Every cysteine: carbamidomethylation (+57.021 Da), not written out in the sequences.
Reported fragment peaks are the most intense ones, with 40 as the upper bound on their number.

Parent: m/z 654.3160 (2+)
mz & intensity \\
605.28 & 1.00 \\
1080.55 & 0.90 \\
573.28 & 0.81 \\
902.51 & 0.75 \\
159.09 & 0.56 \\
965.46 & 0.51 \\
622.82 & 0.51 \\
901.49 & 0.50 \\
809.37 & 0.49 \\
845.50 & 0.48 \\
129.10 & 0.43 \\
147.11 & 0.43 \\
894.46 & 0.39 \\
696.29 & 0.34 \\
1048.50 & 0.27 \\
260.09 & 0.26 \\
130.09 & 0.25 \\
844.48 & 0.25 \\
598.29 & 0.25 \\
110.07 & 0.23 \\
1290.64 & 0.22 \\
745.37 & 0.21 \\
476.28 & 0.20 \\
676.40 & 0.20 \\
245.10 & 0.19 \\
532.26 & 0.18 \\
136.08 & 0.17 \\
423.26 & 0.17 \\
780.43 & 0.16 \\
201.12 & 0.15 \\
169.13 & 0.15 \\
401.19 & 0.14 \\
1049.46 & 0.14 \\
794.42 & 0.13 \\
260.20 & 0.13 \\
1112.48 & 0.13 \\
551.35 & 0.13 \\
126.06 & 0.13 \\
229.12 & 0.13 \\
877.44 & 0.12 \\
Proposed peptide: SDGM[Oxidation]GPASLSLTR (70%)
Marked peaks:
  476.28 y4
  676.40 y6
  844.48 y8
  260.09 b3

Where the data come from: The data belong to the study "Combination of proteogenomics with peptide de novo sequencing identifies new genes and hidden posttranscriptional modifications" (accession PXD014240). The sample derives from Sordaria macrospora. Experimental condition: strain: R19027 (wild type); genotype: wild type; genome: PRJNA391581; material: mycelium; time: 7 days; medium: BMM liquid medium; method: trypsin digestion, pH 8. Proteolytic enzyme: trypsin.